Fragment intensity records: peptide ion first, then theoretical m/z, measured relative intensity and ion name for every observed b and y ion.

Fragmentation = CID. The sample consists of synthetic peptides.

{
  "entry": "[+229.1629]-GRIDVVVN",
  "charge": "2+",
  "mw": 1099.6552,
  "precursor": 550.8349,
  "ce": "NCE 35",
  "masses": [232.129,287.192,331.198,336.206,385.740,430.266,435.274,443.293,484.808,545.293,658.377,671.404,770.472,869.541,968.609],
  "heights": [40,30,10,579,240,20,519,30,999,10,30,60,40,140,70],
  "label": ["y_2","b_1","y_3","b_4++","b_5++","y_4","b_6++","b_2","b_7++","y_5","y_6","b_4","b_5","b_6","b_7"]
}

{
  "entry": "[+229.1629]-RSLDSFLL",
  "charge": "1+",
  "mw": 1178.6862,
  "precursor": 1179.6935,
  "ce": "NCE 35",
  "masses": [386.271,473.303,586.387,701.414,788.446,935.515,1048.599],
  "heights": [40,20,60,999,30,70,569],
  "label": ["b_1","b_2","b_3","b_4","b_5","b_6","b_7"]
}

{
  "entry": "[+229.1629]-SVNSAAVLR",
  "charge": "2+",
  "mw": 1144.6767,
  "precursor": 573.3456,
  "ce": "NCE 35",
  "masses": [175.119,229.658,288.203,317.202,387.271,416.271,458.309,529.346,530.314,616.378,617.346,688.383,730.421,759.420,829.489,858.488,971.572],
  "heights": [220,20,50,210,40,130,50,80,130,120,160,290,310,999,320,989,539],
  "label": ["y_1","y_4++","y_2","b_1","y_3","b_2","y_4","y_5","b_3","y_6","b_4","b_5","y_7","b_6","y_8","b_7","b_8"]
}

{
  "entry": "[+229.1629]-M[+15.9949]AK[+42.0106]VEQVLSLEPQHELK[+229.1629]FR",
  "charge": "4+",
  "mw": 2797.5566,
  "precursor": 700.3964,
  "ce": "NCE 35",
  "masses": [309.678,359.212,377.206,396.768,423.733,428.586,448.243,471.600,487.763,509.294,529.819,537.297,538.305,576.000,593.848,609.023,618.348,626.671,637.355,642.375,651.709,669.685,679.445,706.896,717.417,727.746,763.438,792.529,806.945,808.127,826.466,846.459,863.496,875.489,913.030,974.518,977.060,1041.581,1058.631,1073.586,1186.670],
  "heights": [60,60,10,10,130,30,10,10,150,20,20,669,130,140,80,60,180,10,70,310,40,10,90,80,230,20,340,20,919,290,10,90,999,10,250,110,70,40,10,60,10],
  "label": ["b_3++","b_4++","b_1","y_4++","b_5++","y_8+++","b_2","y_9+++","b_6++","y_10+++","y_6++","b_7++","y_11+++","y_12+++","y_7++","y_13+++","b_3","b_14+++","b_9++","y_8++","y_14+++","b_15+++","y_3","y_9++","b_4","y_16+++","y_10++","y_4","b_12++","y_18+++","b_17+++","b_5","y_12++","b_18+++","y_13++","b_6","y_14++","y_15++","y_6","b_7","b_8"]
}

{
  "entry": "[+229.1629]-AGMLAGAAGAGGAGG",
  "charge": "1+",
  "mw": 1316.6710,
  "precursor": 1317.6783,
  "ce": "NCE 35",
  "masses": [489.269,517.237,602.353,645.295,673.390,716.332,730.412,801.449,829.416,872.486,929.508,960.457,1000.545,1017.478,1057.566,1114.588,1185.625,1242.646],
  "heights": [300,20,420,70,599,30,609,999,20,849,689,20,869,50,360,529,849,400],
  "label": ["b_3","y_8","b_4","y_10","b_5","y_11","b_6","b_7","y_12","b_8","b_9","y_13","b_10","y_14","b_11","b_12","b_13","b_14"]
}

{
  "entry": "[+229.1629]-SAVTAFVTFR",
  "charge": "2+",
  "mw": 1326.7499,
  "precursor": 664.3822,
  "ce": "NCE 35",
  "masses": [317.202,322.187,370.708,388.239,423.235,487.308,522.303,588.355,659.393,669.372,740.409,806.461,841.457,905.529,940.525,1006.577,1011.562,1153.646],
  "heights": [410,60,60,500,100,519,130,400,10,100,250,999,769,749,509,350,450,130],
  "label": ["b_1","y_2","y_6++","b_2","y_3","b_3","y_4","b_4","b_5","y_5","y_6","b_6","y_7","b_7","y_8","b_8","y_9","b_9"]
}

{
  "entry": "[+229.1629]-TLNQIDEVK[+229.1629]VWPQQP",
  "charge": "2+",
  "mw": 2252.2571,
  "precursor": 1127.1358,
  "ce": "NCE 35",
  "masses": [444.302,469.241,558.345,655.320,686.403,750.445,754.388,799.488,848.467,893.019,914.514,941.546,962.031,1005.575,1043.557,1069.604,1111.646,1142.625,1210.715,1339.757,1454.784,1499.883,1567.868,1598.952,1695.927,1785.031,1809.970],
  "heights": [10,80,40,100,50,210,10,260,10,769,300,20,30,360,90,999,40,80,30,140,50,100,20,310,20,410,10],
  "label": ["b_2","y_4","b_3","y_5","b_4","b_9++","y_6","b_5","y_12++","b_11++","b_6","b_12++","y_14++","b_13++","b_7","b_14++","y_7","b_8","y_8","y_9","y_10","b_9","y_11","b_10","y_12","b_11","y_13"]
}

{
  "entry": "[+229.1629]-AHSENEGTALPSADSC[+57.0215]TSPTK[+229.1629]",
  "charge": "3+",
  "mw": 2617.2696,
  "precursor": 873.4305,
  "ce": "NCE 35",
  "masses": [376.276,384.696,438.266,449.217,477.323,505.263,528.251,563.770,574.376,598.295,620.312,654.341,661.408,668.838,690.337,712.354,746.879,747.873,762.456,768.384,782.398,805.386,832.922,848.902,861.432,897.426,922.487,925.954,928.918,954.448,979.442,1009.519,1022.958,1055.495,1122.008,1124.546,1126.533,1195.583,1239.617,1282.615,1379.667,1492.751,1494.739],
  "heights": [60,20,20,50,70,10,90,440,490,20,509,20,210,20,999,40,180,70,150,20,30,180,10,110,90,40,100,20,100,20,170,170,400,20,70,130,140,50,579,30,619,20,10],
  "label": ["y_1","b_5++","b_2","b_6++","y_2","y_7++","b_8++","b_9++","y_3","y_9++","b_10++","b_4","y_4","b_11++","y_11++","b_12++","y_12++","b_13++","y_5","b_5","y_13++","b_14++","y_14++","b_15++","y_15++","b_6","y_6","y_16++","b_16++","b_7","b_17++","y_7","b_18++","b_8","b_20++","y_8","b_9","y_9","b_10","y_10","y_11","y_12","b_13"]
}

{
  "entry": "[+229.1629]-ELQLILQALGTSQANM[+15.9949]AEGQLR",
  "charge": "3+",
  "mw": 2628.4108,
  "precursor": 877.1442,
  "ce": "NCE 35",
  "masses": [288.203,301.666,359.213,416.262,472.297,473.283,567.272,600.355,602.326,610.788,661.312,673.363,689.823,713.440,746.365,781.883,820.398,826.524,845.912,902.455,934.441,939.608,958.997,1005.478,1067.666,1079.568,1133.537,1136.110,1138.703,1220.569,1251.787,1308.809,1321.616,1378.638,1409.857,1491.722,1496.889,1562.759,1624.947,1695.984,1810.027],
  "heights": [207,38,38,113,57,999,19,75,415,38,132,528,151,189,207,151,283,716,226,19,735,226,38,811,358,75,302,38,302,226,735,151,132,226,151,19,57,38,38,38,19],
  "label": ["y_2","y_5++","b_1","y_3","b_2","y_4","y_10++","b_3","y_5","y_11++","y_12++","y_6","y_13++","b_4","y_14++","y_15++","y_7","b_5","y_16++","y_17++","y_8","b_6","y_18++","y_9","b_7","y_20++","y_10","y_21++","b_8","y_11","b_9","b_10","y_12","y_13","b_11","y_14","b_12","y_15","b_13","b_14","b_15"]
}

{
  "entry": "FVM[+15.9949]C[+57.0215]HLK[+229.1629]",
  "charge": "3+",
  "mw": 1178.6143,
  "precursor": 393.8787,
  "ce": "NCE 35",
  "masses": [245.184,247.144,313.713,346.138,376.276,467.246,489.360,516.780,626.419,691.269],
  "heights": [10,80,40,40,260,999,60,240,10,20],
  "label": ["y_2++","b_2","y_3++","b_5++","y_1","y_5++","y_2","y_6++","y_3","b_5"]
}

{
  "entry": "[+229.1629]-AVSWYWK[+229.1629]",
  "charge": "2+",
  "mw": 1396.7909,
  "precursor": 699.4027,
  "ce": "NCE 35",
  "masses": [301.207,376.276,400.276,456.252,487.308,499.768,549.303,562.355,673.387,725.418,836.450,911.498,998.530,1022.530,1097.598],
  "heights": [529,569,549,40,380,60,50,809,589,669,629,410,999,440,440],
  "label": ["b_1","y_1","b_2","y_4++","b_3","y_5++","y_6++","y_2","b_4","y_3","b_5","y_4","y_5","b_6","y_6"]
}